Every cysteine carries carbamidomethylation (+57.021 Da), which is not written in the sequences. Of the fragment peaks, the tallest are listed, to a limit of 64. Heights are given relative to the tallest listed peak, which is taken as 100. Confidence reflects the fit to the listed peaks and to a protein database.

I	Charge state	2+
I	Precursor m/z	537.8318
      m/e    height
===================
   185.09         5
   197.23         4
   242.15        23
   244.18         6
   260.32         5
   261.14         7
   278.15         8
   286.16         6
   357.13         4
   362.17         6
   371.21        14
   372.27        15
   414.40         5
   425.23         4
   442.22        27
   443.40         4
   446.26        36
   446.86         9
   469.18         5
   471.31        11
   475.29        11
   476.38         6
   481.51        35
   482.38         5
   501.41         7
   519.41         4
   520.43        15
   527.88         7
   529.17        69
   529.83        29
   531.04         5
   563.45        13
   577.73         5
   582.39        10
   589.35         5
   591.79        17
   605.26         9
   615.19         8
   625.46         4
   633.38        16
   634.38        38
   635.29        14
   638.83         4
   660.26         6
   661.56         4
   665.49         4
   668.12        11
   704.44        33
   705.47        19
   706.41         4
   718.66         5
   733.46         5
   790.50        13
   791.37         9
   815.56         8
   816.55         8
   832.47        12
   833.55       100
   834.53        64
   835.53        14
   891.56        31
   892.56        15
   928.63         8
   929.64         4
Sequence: LKEAPYLLK
Probability correct: 99%
Close rivals: none close
Modifications: none
Precursor mass error: +0.5 ppm
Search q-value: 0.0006
Protein match: eIF5Bbm (EIF5Bbp, D5LAU2)
Organism: Chlamydomonas reinhardtii
Precursor neutral mass: 1073.649 Da
Peak assignments: 242.15 is b2, 260.32 is y2, 371.21 is b3, 425.23 is b4-NH3, 442.22 is b4, 443.40 is b4 13C, 481.51 is y8^2, 529.17 is p-H2O^2, 633.38 is y5, 704.44 is y6, 705.47 is y6 13C, 833.55 is y7, 834.53 is y7 13C, 928.63 is b8, 929.64 is b8 13C

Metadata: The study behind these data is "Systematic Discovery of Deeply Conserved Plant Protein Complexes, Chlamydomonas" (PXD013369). Sampled organism(s): Chlamydomonas reinhardtii. Experimental condition: run type: fraction series; strain: UTEX 2337 (cell wall-less); material: whole cells; extract: nuclear extract (CelLytic PN kit); method: size exclusion fractionation (BioSep-SEC-s4000), Orbitrap Fusion; fraction: 27. Enzyme: trypsin. Fragment tolerance: 0.5 m/z.